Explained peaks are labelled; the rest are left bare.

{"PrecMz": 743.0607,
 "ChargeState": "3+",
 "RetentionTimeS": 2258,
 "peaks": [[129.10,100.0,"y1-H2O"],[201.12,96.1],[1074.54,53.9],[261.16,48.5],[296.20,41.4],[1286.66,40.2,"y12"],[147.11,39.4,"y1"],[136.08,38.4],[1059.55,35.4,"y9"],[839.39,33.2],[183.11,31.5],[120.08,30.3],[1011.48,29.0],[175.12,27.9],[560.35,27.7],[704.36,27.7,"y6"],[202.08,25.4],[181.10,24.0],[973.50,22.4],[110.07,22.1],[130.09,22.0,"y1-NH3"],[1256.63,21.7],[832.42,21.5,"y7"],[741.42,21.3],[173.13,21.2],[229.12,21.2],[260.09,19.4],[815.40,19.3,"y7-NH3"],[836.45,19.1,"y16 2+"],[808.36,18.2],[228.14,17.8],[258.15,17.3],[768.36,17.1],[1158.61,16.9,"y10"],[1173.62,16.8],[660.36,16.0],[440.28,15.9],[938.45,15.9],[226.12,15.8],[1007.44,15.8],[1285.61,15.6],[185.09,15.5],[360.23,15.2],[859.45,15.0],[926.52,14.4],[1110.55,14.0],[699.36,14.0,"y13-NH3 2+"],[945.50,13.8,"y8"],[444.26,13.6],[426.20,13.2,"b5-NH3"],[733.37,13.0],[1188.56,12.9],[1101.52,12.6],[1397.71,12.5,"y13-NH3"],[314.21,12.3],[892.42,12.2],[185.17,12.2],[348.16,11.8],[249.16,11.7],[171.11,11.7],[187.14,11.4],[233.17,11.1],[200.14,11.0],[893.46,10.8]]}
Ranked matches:
1) AGISNLTGVQGAVNIQGEDQKK	0.90
Modified residues: none; Error: -0.1 ppm; Matched intensity: 27%; Bond coverage: 8 of 21; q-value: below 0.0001; Measured neutral mass: 2226.160 Da
Probably co-isolated: LSLVTNAQGEVVEK (2+), giving 201.12 b2, 314.21 b3, 660.36 y6, 859.45 y8, 973.50 y9, 1074.54 y10, 1173.62 y11

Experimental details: For digestion, trypsin was used. The technique used to fragment the peptides was HCD.